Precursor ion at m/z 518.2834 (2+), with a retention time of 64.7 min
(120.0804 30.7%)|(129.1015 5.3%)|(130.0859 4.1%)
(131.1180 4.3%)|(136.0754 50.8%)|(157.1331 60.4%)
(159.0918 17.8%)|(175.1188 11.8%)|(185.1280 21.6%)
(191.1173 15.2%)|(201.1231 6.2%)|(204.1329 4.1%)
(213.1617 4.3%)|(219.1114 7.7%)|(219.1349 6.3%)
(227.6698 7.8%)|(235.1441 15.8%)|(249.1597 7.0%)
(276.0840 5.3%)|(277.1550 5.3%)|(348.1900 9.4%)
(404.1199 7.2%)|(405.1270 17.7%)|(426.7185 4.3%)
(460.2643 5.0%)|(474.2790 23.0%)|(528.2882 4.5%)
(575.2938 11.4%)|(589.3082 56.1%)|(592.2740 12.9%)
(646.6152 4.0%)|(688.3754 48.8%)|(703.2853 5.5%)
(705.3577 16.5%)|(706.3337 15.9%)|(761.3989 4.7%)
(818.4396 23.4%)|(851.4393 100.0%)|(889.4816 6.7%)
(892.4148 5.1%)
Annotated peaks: 175.1188 y1, 474.2790 y3, 589.3082 y4, 688.3754 y5, 851.4393 y6, 185.1280 b2, 348.1900 b3, 157.1331 a2, 249.1597 LY-CO internal, 277.1550 LY internal, 136.0754 Y immonium, 159.0918 W immonium
Interpretation: ALYVDWIR [confident, 99%]
Modified residues: none
Chemical formula: C50H74N12O12
Share of listed intensity explained: 61%
Organism: Homo sapiens

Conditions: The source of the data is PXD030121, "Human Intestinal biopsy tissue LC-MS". Sample: Homo sapiens. Sample details: material: colon biopsy tissue; clinical group: severe ulcerative colitis; treatment: none (no infliximab history). Enzyme: trypsin. The fragmentation method was HCD, and the measurements were made on Orbitrap Exploris 480.